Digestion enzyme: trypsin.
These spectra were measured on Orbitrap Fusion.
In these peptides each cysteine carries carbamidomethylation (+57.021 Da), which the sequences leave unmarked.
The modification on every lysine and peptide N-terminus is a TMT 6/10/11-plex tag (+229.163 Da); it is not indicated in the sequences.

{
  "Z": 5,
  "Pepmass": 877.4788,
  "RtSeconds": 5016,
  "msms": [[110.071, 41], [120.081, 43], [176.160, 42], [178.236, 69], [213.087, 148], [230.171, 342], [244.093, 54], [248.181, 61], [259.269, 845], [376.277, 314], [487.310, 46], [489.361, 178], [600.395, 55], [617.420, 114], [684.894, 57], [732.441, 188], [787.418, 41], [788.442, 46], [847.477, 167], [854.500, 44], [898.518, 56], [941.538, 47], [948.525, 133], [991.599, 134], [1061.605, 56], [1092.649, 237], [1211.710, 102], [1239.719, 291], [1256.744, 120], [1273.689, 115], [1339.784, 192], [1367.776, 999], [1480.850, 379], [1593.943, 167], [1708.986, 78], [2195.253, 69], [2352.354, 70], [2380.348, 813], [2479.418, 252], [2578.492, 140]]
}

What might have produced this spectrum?
KQFETFQILNEKGEVVNEAAM(ox)PDLTDDQLK
How sure: confident
Competing matches: none in contention

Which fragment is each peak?
y1 +K: 376.277
y2 +L: 489.361
y3 +Q: 617.420
y4 +D: 732.441
y5 +D: 847.477
y6 +T: 948.525
y7 +L: 1061.605
y9 +PD: 1273.689
b4: 991.599
b5 +T: 1092.649
b6 +F: 1239.719
b7 +Q: 1367.776
b8 +I: 1480.850
b9 +L: 1593.943
b10++ +N: 854.500
b14: 2380.348
b15 +V: 2479.418
b16 +V: 2578.492
y3-NH3: 600.395
a7: 1339.784
a14: 2352.354
internal PD: 213.087
internal NE: 244.093
internal EK: 487.310
imm(F): 120.081
intact tag: 230.171

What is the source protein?
Pyruvate dehydrogenase E1 component subunit alpha (pdhA, P21881), residues 21 to 50.

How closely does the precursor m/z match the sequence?
theoretical_mz=877.4771; error=+1.9 ppm.

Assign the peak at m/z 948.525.
For m/z 948.525, the assignment is y6: the last 6 residues (TDDQLK), charge 1+.